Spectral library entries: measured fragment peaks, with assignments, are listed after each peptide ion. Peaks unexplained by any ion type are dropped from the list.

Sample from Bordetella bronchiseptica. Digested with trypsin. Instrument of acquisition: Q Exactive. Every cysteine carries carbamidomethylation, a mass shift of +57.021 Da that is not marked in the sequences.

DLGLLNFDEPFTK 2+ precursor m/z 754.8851
(120.081,116) <imm F>
(129.103,88) <y1-H2O>
(130.087,58) <y1-NH3>
(143.118,138) <internal LG-CO>
(147.113,74) <y1>
(171.113,90) <internal LG>
(201.123,819) <a2>
(217.134,81) <internal PF-CO>
(228.134,75) <internal LN>
(229.118,599) <b2>
(230.149,45) <y2-H2O>
(234.125,40) <internal NF-CO>
(245.076,25) <internal DE>
(245.128,105) <internal PF>
(248.161,246) <y2>
(262.118,64) <internal NF>
(268.129,21) <b3-H2O>
(284.197,61) <internal LGL>
(286.140,999) <b3>
(328.165,42) <internal PFT-H2O>
(342.129,32) <internal DEP>
(346.176,115) <internal PFT>
(371.229,99) <a4>
(377.146,32) <internal NFD>
(395.228,60) <y3>
(399.224,185) <b4>
(474.272,80) <y4-H2O>
(484.316,22) <a5>
(492.282,653) <y4>
(506.189,30) <internal NFDE>
(512.308,26) <b5>
(603.315,131) <y5-H2O>
(621.325,119) <y5>
(736.351,141) <y6>
(883.420,133) <y7>
(980.439,44) <y8-NH3>
(997.463,222) <y8>
(1093.529,25) <y9-NH3>
(1110.548,188) <y9>
Match confidence: almost certain

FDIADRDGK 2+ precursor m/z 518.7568
(112.087,21) <imm R-NH3>
(120.081,999) <imm F>
(129.102,154) <y1-H2O>
(130.087,59) <y1-NH3>
(147.113,62) <y1>
(157.133,23) <internal IA-CO>
(185.128,19) <internal IA>
(186.124,22) <y2-H2O>
(187.108,13) <y2-NH3>
(201.123,88) <internal DI-CO>
(204.134,143) <y2>
(229.119,14) <internal DI>
(235.108,190) <a2>
(263.103,256) <b2>
(272.135,16) <internal DR>
(343.172,15) <internal ADR>
(376.188,23) <b3>
(387.709,42) <y7^2>
(475.263,104) <y4>
(573.267,24) <y5-NH3>
(590.290,112) <y5>
(643.317,39) <y6-H2O>
(644.301,35) <y6-NH3>
(661.326,451) <y6>
(756.401,20) <y7-H2O>
(757.388,19) <y7-NH3>
(774.410,249) <y7>
(833.378,52) <b7>
(872.409,27) <y8-NH3>
(889.437,202) <y8>
Match confidence: almost certain

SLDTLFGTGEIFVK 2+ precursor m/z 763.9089
(120.081,175) <imm F>
(129.102,73) <y1-H2O>
(130.087,94) <y1-NH3>
(147.113,158) <y1>
(173.129,999) <a2>
(183.113,31) <b2-H2O>
(187.071,37) <internal GE>
(187.144,110) <internal TL-CO>
(189.087,71) <internal DT-CO>
(197.128,41) <internal TL-H2O>
(199.072,88) <internal DT-H2O>
(201.123,505) <b2>
(215.139,71) <internal TL>
(217.082,263) <internal DT>
(229.118,80) <internal LD>
(246.182,108) <y2>
(261.160,84) <internal LF>
(288.119,42) <internal TGE>
(300.154,63) <internal GEI>
(312.155,173) <internal LDT-H2O>
(316.150,209) <b3>
(330.164,82) <internal LDT>
(345.140,53) <internal GTGE>
(393.250,226) <y3>
(399.187,284) <b4-H2O>
(417.199,227) <b4>
(502.291,50) <a5>
(506.334,117) <y4>
(512.271,95) <b5-H2O>
(530.279,34) <b5>
(659.337,38) <b6-H2O>
(692.402,84) <y6>
(793.450,62) <y7>
(850.467,341) <y8>
(997.536,379) <y9>
(1110.615,56) <y10>
(1211.664,41) <y11>
(1326.687,56) <y12>
Match confidence: almost certain

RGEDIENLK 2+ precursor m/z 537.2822
(102.056,143) <imm E>
(129.103,999) <y1-H2O>
(130.087,464) <y1-NH3>
(147.113,705) <y1>
(260.198,347) <y2>
(374.239,76) <y3>
(458.201,288) <b4>
(571.283,175) <b5>
(700.324,233) <b6>
(814.368,477) <b7>
(899.457,179) <y8-H2O>
(927.449,92) <b8>
Match confidence: almost certain

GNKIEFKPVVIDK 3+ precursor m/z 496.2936
(102.055,61) <imm E>
(120.081,153) <imm F>
(129.102,999) <y1-H2O>
(130.087,154) <y1-NH3>
(147.113,220) <y1>
(155.045,38) <b2-NH3>
(172.071,34) <b2>
(262.139,183) <y2>
(283.140,77) <b3-NH3>
(296.197,163) <internal PVV>
(335.709,44) <y6^2>
(375.224,100) <y3>
(395.240,56) <b4-H2O>
(413.252,41) <b4>
(474.294,95) <y4>
(542.298,30) <b5>
(670.414,167) <y6>
Match confidence: almost certain